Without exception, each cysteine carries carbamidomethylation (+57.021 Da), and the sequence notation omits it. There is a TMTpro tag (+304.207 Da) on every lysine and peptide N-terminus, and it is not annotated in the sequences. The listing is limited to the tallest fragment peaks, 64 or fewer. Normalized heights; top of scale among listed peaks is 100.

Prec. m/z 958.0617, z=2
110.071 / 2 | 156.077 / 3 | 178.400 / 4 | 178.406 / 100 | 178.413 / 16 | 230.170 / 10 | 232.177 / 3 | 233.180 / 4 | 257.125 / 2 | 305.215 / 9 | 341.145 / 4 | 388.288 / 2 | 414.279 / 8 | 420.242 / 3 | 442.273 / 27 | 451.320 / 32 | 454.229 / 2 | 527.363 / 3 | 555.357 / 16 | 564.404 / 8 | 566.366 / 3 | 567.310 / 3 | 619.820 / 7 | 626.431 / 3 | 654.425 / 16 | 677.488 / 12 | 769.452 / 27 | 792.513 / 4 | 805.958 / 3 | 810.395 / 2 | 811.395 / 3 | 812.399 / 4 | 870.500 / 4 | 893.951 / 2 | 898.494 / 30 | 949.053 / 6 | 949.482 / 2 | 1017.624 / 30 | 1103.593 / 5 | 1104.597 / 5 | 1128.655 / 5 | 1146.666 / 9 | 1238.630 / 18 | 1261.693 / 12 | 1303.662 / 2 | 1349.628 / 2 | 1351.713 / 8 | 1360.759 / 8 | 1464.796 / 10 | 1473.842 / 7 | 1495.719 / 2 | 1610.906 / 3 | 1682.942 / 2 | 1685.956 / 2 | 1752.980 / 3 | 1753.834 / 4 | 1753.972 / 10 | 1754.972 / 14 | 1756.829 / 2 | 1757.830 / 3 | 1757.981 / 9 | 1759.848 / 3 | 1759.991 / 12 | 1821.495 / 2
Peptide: HLVDEPQN[Deamidated]LIK
P(correct): 99%
Calculated mass: 1914.1072 Da | Intensity explained: 57% | Bond coverage: 9 of 10 | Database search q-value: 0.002 | From protein: Albumin (ALB, P02769) | Location: 402-412 | Observed mass: 1914.109 Da | Residues whose order the peaks leave open: P6-Q7
Labelled peaks: 451.320 [y1]; 564.404 [y2]; 677.488 [y3]; 792.513 [y4]; 1017.624 [y6]; 1146.666 [y7]; 1261.693 [y8]; 1360.759 [y9]; 1473.842 [y10]; 442.273 [b1]; 555.357 [b2]; 654.425 [b3]; 769.452 [b4]; 898.494 [b5]; 1238.630 [b8]; 619.820 [b8^2]; 1351.713 [b9]; 1464.796 [b10]; 1128.655 [y7-H2O]; 414.279 [a1]; 527.363 [a2]; 626.431 [a3]; 870.500 [a5]; 949.053 [parent-H2O^2]; 341.145 [int(PQN[Deamidated])]; 454.229 [int(PQN[Deamidated]L)]; 567.310 [int(PQN[Deamidated]LI)]; 110.071 [imm. H]; 305.215 [cleaved tag]

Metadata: This one is from Homo sapiens. Experimental condition: strain: HCT116; material: cell lysate; extract: soluble fraction after 48-58 °C heat gradient; multiplexed treatments: water control, O-acetyl-ADP-ribose, ADP-ribose, nicotinamide, NAD, AMP (1 mM each). Protease: trypsin. Mass spectrometer Orbitrap Fusion Lumos, fragmentation HCD.